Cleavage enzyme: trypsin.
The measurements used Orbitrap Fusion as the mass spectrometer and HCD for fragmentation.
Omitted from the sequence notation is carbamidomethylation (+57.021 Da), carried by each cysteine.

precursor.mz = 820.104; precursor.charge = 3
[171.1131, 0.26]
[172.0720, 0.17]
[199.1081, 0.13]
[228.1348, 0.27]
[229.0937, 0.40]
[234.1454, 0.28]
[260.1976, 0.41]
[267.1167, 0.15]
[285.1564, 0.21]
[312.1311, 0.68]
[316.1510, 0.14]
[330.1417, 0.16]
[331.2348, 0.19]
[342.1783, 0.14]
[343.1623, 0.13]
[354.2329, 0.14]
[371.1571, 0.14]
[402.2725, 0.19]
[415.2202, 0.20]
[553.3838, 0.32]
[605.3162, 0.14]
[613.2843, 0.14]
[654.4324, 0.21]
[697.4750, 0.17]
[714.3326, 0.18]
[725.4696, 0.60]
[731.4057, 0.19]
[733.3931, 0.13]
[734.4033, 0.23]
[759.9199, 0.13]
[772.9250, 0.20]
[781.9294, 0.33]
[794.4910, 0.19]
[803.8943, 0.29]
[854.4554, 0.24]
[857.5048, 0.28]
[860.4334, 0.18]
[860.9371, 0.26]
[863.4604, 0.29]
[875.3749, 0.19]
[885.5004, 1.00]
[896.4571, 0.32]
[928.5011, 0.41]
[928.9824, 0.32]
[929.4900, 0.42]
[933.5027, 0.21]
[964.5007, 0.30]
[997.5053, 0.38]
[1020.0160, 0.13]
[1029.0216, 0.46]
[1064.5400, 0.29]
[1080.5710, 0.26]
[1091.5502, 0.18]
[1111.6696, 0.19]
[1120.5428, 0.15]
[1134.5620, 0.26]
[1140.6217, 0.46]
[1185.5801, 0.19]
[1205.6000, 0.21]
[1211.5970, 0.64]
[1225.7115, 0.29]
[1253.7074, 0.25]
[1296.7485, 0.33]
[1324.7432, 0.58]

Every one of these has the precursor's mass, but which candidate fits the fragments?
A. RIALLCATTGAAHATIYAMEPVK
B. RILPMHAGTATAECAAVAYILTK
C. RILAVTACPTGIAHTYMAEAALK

The answer is C. Count of matched b and y ions: 1 for A, 0 for B and 22 for C.

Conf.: 0.99
Fragment ions: 260.1976: y2, 331.2348: y3, 402.2725: y4, 733.3931: y7, 896.4571: y8, 997.5053: y9, 1134.5620: y10, 1205.6000: y11, 553.3838: b5, 654.4324: b6, 725.4696: b7, 885.5004: b8, 1140.6217: b11, 1253.7074: b12, 1324.7432: b13, 731.4057: b14^2, 781.9294: b15^2, 863.4604: b16^2, 928.9824: b17^2, 964.5007: b18^2, 1029.0216: b19^2, 1064.5400: b20^2, 354.2329: b7-H2O^2, 772.9250: b15-H2O^2, 854.4554: b16-H2O^2, 1020.0160: b19-H2O^2, 1091.5502: b21-NH3^2, 697.4750: a7, 857.5048: a8, 1225.7115: a12, 1296.7485: a13, 171.1131: int AV, 199.1081: int PT, 343.1623: int AEAA, 929.4900: b17^2 13C
Probably co-isolated: NNTVPTWLTYTSDK, 2+, precursor 820.40. Ions: 229.0937: b2, 330.1417: b3, 613.2843: y5, 714.3326: y6, 1211.5970: y10